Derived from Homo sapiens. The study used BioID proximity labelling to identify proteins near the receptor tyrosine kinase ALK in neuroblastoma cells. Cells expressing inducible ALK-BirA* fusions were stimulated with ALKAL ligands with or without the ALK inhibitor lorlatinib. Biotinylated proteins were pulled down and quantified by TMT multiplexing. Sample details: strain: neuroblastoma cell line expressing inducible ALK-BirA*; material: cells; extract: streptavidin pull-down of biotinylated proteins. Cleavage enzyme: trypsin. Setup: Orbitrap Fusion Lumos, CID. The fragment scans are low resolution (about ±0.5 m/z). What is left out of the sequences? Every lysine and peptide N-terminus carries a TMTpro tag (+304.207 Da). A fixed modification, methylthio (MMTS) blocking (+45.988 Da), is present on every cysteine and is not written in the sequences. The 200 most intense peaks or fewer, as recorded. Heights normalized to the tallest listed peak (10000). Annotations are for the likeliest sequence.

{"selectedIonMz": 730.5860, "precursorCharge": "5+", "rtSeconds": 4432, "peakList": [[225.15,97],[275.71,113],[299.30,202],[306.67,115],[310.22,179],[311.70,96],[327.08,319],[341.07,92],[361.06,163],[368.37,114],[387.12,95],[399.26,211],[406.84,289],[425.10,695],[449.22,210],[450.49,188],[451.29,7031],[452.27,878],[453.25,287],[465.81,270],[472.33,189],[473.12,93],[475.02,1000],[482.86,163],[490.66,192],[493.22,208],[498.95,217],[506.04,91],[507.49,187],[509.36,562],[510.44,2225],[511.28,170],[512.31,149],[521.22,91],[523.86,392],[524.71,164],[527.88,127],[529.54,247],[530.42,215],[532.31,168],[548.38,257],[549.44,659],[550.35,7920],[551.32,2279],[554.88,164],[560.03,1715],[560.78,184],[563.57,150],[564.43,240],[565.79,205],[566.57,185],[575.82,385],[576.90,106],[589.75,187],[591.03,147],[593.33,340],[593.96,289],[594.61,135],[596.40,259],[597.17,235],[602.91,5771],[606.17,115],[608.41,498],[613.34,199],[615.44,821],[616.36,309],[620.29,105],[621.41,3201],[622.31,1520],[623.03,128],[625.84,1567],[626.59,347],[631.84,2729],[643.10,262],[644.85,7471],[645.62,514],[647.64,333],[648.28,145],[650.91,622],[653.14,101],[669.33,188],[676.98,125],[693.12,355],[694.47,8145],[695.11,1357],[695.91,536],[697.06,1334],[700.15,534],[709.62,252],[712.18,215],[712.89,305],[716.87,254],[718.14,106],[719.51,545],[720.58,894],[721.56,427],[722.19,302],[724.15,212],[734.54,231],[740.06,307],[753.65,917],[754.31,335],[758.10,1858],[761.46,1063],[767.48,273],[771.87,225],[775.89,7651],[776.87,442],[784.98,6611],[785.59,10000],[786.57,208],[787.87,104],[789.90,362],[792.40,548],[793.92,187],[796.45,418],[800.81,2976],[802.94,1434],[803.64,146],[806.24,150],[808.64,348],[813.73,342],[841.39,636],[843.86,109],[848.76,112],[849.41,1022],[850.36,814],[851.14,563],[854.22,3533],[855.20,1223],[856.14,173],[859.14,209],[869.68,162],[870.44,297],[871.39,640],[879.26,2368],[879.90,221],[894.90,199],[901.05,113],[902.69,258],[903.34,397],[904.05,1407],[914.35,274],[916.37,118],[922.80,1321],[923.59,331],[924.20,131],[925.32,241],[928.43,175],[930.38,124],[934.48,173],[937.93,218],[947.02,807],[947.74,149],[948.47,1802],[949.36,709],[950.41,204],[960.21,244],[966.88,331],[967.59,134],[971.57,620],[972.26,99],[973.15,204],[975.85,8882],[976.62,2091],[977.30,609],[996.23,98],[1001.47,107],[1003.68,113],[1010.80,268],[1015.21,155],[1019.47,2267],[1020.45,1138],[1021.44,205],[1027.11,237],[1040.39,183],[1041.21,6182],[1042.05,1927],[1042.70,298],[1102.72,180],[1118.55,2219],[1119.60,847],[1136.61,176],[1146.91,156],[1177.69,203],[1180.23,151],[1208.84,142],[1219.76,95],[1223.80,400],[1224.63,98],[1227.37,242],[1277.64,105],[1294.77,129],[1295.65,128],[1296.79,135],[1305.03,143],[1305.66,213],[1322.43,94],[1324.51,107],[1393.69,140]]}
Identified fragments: 451.29 y1 +K; 550.35 y2 +V; 621.41 y3 +A; 720.58 y4 +V; 784.98 y12^2+; 879.26 y14^2+ +GM; 922.80 y15^2+ +S; 615.44 b10^2+; 697.06 b11^2+ +Y; 761.46 b12^2+ +E; 854.22 b14^2+ +GQ; 947.02 b16^2+ +VS; 975.85 b17^2+ +G; 1041.21 b18^2+ +M; 452.27 y1 iso1; 551.32 y2 iso1; 622.31 y3 iso1; 721.56 y4 iso1
Assignment: GLGHGAFGEVYEGQVSGMPNDPSPLQVAVK 99%
Mods: only the fixed ones
Calculated mass: 3647.8903 Da
Precursor error: +0.9 ppm
Share of listed intensity explained: 34%
Bonds covered: 12 of 29
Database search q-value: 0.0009
Protein match: ALK tyrosine kinase receptor (ALK, Q9UM73)
Residues: 1121-1150
Precursor neutral mass: 3647.894 Da
Order taken from the database: G1-V10, G13-Q14, P19-Q26